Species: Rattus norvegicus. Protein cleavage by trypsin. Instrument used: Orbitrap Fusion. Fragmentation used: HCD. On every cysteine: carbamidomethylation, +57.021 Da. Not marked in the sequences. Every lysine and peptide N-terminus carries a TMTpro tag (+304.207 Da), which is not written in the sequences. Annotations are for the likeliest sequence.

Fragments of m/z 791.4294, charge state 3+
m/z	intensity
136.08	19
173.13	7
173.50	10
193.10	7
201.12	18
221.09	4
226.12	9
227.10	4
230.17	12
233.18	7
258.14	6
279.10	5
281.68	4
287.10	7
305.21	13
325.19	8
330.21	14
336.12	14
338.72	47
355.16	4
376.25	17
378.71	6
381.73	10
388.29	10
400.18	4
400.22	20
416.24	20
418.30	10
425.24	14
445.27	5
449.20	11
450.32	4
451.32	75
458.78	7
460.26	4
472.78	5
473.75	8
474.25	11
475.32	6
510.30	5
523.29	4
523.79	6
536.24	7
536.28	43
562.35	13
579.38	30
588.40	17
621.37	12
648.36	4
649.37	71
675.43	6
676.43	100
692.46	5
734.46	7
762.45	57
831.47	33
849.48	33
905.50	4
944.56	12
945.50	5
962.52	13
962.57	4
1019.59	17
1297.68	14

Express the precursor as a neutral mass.
It comes to 2371.266 Da, via (m/z − 1.00728) × 3.

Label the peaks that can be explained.
y1 at 451.32, y2 at 579.38, y3 at 676.43, y3++ at 338.72, y5 at 905.50, y6 at 962.52, b1 at 376.25, b2 at 536.28, b3 at 649.37, b4 at 762.45, b5 at 849.48, b6 at 962.57, b7 at 1019.59, b9 at 1297.68, y2-NH3 at 562.35, y2-NH3++ at 281.68, y3-NH3++ at 330.21, y6-NH3 at 945.50, b5-H2O at 831.47, b6-H2O at 944.56, a3 at 621.37, a4 at 734.46, internal-IS-CO at 173.13, internal-GY-CO at 193.10, internal-IS at 201.12, internal-GY at 221.09, internal-PQ at 226.12, internal-SLG at 258.14, internal-YD at 279.10, internal-GND at 287.10, internal-GYD at 336.12, internal-DIGN at 400.18, internal-LGYD at 449.20, immonium Y at 136.08, cleaved tag at 305.21

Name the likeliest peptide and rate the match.
ACLISLGYDIGNDPQK, probability 0.99

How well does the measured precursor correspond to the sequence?
Computed m/z 791.4307, giving -1.6 ppm error.

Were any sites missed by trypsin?
None present.

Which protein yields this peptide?
Actinin, alpha 1 (Actn1, Q6T487), residues 773 to 788.